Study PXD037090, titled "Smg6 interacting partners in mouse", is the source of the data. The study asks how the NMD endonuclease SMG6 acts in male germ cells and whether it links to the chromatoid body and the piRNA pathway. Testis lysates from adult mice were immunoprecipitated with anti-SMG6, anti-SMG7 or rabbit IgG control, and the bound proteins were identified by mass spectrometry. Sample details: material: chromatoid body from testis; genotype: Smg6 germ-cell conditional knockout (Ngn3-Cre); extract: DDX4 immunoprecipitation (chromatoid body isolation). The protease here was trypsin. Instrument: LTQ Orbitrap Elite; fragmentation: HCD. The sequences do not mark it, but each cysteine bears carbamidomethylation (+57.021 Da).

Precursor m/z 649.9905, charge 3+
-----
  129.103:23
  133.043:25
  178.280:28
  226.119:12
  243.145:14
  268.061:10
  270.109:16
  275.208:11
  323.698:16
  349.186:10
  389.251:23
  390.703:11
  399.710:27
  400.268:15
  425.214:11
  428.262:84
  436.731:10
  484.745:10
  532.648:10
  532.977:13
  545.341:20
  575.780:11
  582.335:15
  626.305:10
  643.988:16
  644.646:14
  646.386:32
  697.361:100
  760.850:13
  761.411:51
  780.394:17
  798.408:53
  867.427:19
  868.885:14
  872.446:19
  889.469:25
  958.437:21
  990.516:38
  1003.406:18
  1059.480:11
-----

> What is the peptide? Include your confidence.
SRALPGDTCTQDTGVNKK
Probability: 98%
Alternatives: none

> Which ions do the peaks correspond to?
b7 = 697.36 | b4 = 428.26 | b8 = 798.41 | y7 = 761.41 | y9 = 990.52 | y6 = 646.39 | b8²⁺ = 399.71 | y8 = 889.47 | immonium C(cam) = 133.04 | y3 = 389.25 | y1-H2O = 129.10 | b9 = 958.44 | y5 = 545.34 | y8-NH3 = 872.45 | b8-H2O = 780.39 | internal-PGD = 270.11 | precursor-H2O³⁺ = 643.99 | y6²⁺ = 323.70 | b6 = 582.34 | a4 = 400.27 | internal-NK = 243.15 | y14²⁺ = 760.85 | b10 = 1059.48 | b8-H2O²⁺ = 390.70 | y2 = 275.21 | y10²⁺ = 575.78 | y8-NH3²⁺ = 436.73 | b7²⁺ = 349.19 | y11²⁺ = 626.31

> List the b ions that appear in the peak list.
b4, b6, b7, b8, b9 and b10.

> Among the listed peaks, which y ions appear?
y2, y3, y5, y6, y7, y8, y9, y10, y11 and y14.

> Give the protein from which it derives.
Synaptonemal complex protein 2 (Sycp2, Q9CUU3), residues 621 to 638.